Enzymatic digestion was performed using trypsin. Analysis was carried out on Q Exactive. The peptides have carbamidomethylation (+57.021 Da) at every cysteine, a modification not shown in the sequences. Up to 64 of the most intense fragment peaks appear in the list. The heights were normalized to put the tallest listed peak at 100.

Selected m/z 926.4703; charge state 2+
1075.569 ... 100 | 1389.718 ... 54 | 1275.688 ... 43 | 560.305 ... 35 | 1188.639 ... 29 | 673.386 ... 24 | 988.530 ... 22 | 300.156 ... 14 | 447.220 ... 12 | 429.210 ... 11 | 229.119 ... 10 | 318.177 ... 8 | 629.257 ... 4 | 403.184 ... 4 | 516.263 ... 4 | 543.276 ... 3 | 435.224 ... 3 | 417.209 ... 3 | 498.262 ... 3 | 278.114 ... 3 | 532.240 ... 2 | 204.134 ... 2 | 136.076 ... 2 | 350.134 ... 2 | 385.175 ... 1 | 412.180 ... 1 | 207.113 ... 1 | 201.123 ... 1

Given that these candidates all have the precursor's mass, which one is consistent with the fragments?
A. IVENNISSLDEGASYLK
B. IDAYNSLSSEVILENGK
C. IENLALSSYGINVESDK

Option B: IDAYNSLSSEVILENGK. The counts of b and y ions that match are 1 for A, 12 for B and 0 for C.

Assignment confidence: 99%
Annotated peaks: 136.076 is immonium Y, 201.123 is a2, 204.134 is y2, 229.119 is b2, 278.114 is int(YN), 300.156 is b3, 318.177 is y3, 350.134 is int(DAY), 403.184 is int(SSEV), 429.210 is y4-H2O, 447.220 is y4, 543.276 is y5-NH3, 560.305 is y5, 673.386 is y6, 988.530 is y9, 1075.569 is y10, 1188.639 is y11, 1275.688 is y12, 1389.718 is y13